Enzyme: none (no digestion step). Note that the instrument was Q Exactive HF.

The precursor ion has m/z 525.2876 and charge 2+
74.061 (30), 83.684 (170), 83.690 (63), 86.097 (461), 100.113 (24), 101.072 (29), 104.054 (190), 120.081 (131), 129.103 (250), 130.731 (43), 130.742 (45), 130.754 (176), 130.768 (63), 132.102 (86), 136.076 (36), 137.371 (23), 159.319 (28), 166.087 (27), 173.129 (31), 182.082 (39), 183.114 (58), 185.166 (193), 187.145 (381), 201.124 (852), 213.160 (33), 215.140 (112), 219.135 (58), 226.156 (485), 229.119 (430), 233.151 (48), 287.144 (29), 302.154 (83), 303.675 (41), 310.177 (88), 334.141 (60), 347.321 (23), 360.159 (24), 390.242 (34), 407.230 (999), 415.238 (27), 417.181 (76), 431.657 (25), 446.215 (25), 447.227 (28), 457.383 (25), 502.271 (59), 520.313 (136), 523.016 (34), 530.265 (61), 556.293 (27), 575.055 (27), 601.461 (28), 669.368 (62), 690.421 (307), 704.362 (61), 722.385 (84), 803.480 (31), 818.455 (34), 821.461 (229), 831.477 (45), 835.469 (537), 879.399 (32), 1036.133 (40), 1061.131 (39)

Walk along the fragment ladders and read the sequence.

The neutral mass of the precursor (m/z 525.2876, 2+) is 1048.561 Da.

y series read C-terminus first; origin at water plus a proton (19.018):
y1 182.082: +163.064 = Y
y2 310.177: +128.095 = K
y3 407.230: +97.053 = P
y4 520.313: +113.083 = L/I
y6 690.421: +170.108 = a mass that would fit A + V, or G + L/I
y7 821.461: +131.040 = M
Beyond the last y ion, up to the whole peptide (MH+): 228.11 = a mass that would fit D + L/I, or E + V, or M + P

The b ladder begins at 1.007 (a proton) and is read from the N-terminus:
b2 229.119: +228.112 = a mass that would fit D + L/I, or E + V, or M + P
b3 360.159: +131.040 = M
b4 417.181: +57.022 = G
b5 530.265: +113.084 = L/I

Together the steps give [228.112]MGLLPKY, with each open stretch written as its mass. Read L as L or I.

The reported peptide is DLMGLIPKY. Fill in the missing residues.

Gap 228.112 -> DL (228.111)
Total: 1048.563 Da calculated, 1048.561 Da from the precursor.

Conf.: near certain, 99%
Assigned peaks:
* 86.097 = imm L/I
* 104.054 = imm M
* 136.076 = imm Y
* 182.082 = y_1
* 201.124 = a_2
* 226.156 = internal-PK
* 229.119 = b_2
* 302.154 = internal-LMG
* 310.177 = y_2
* 360.159 = b_3
* 407.230 = y_3
* 415.238 = internal-LMGL
* 417.181 = b_4
* 502.271 = a_5
* 520.313 = y_4
* 530.265 = b_5
* 690.421 = y_6
* 821.461 = y_7